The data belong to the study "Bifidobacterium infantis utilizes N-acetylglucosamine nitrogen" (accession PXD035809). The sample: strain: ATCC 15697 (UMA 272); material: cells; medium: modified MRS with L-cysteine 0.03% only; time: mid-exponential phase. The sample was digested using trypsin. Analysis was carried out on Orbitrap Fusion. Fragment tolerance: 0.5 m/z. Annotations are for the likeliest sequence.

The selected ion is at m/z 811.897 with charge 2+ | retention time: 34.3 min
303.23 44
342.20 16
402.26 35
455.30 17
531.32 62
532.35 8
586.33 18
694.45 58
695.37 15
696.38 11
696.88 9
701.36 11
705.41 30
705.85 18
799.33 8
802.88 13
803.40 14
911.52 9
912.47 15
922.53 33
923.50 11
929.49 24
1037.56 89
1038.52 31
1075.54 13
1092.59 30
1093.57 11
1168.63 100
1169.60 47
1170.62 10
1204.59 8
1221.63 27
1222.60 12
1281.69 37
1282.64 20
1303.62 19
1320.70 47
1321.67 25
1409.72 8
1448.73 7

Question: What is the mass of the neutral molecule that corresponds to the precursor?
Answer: Using (m/z − 1.00728) × 2, the mass is 1621.779 Da.

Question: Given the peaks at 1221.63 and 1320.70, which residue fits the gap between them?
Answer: Between the peaks lies a gap of 99.07, matching valine (V), for which the residue mass is 99.07.

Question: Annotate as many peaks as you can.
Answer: 303.23 is y3 +GAR | 402.26 is y4 +V | 531.32 is y5 +E | 694.45 is y6 +Y | 922.53 is y8 +DL | 1037.56 is y9 +D | 1168.63 is y10 +M | 1281.69 is y11 +L | 1409.72 is y12 +Q | 705.41 is y12^2 | 342.20 is b3 +VNQ | 455.30 is b4 +L | 586.33 is b5 +M | 701.36 is b6 +D | 929.49 is b8 +DL | 1092.59 is b9 +Y | 1221.63 is b10 +E | 1320.70 is b11 +V | 1448.73 is b13 +GA | 799.33 is b7-NH3 | 911.52 is b8-H2O | 912.47 is b8-NH3 | 1075.54 is b9-NH3 | 1204.59 is b10-NH3 | 1303.62 is b11-NH3 | 802.88 is precursor-H2O^2 | 532.35 is y5 isotope | 695.37 is y6 isotope | 923.50 is y8 isotope | 1038.52 is y9 isotope | 1093.57 is b9 isotope | 1169.60 is y10 isotope | 1222.60 is b10 isotope | 1282.64 is y11 isotope | 1321.67 is b11 isotope

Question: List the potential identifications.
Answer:
1. VNQLMDDLYEVGAR (prob. 0.99)

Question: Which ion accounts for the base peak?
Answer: The ion observed at m/z 1168.63 is y10. It represents the last 10 residues (MDDLYEVGAR), charge 1+.

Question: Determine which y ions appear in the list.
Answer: y3, y4, y5, y6, y8, y9, y10, y11 and y12.

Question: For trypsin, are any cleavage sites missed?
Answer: Missed sites: 0.